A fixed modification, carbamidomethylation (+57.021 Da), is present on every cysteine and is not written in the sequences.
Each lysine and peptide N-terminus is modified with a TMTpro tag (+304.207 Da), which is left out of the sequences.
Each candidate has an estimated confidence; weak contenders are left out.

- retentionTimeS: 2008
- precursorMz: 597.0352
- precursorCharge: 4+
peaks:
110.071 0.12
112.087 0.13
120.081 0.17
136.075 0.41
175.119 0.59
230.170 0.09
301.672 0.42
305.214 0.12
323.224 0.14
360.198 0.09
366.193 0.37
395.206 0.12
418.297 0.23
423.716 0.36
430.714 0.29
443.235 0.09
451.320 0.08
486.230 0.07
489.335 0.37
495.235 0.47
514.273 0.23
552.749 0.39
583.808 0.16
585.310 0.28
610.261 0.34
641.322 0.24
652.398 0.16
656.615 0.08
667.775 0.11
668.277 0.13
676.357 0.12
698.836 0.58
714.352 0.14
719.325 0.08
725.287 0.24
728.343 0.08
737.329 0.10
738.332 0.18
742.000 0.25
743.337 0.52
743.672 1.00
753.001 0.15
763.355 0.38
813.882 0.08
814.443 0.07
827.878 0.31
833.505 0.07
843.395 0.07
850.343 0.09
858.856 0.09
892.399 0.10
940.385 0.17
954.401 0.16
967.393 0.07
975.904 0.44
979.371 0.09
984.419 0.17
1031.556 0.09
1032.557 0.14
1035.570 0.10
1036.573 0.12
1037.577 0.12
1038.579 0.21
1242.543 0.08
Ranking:
* IAYQRN[Deamidated]DDDEEEAARER, probable, 95%
Mods: deamidation on N6; Calculated monoisotopic mass: 2384.1165 Da; Mass error: -2.0 ppm; Intensity explained: 62%; Bonds covered: 12 of 16; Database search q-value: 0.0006; Protein: Caldesmon (CALD1, Q05682); Protein positions: 25-41; Organism: Homo sapiens; Observed mass: 2384.112 Da
Peak annotations:
y1	175.12
y5(2+)	301.67
y6(2+)	366.19
y7(2+)	430.71
y8(2+)	495.24
y9(2+)	552.75
y10(2+)	610.26
y11(2+)	667.78
y12(2+)	725.29
y16(2+)	984.42
y16(3+)	656.62
b1	418.30
b2	489.34
b3	652.40
b7(2+)	583.81
b8(2+)	641.32
b9(2+)	698.84
b10(2+)	763.36
b11(2+)	827.88
b12(2+)	892.40
y3-NH3	443.24
y4-NH3	514.27
y5-NH3	585.31
y6-NH3	714.35
y7-NH3	843.40
y8-H2O(2+)	486.23
y14-NH3(2+)	858.86
y15-NH3(2+)	940.39
y16-NH3(2+)	975.90
R-NH3 immonium	112.09
Y immonium	136.08
tag ion	305.21
y11(2+) isotope	668.28

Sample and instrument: Sample from Homo sapiens. Protease used: trypsin. The mass spectrometer used was Orbitrap Exploris 480, with HCD as the fragmentation method.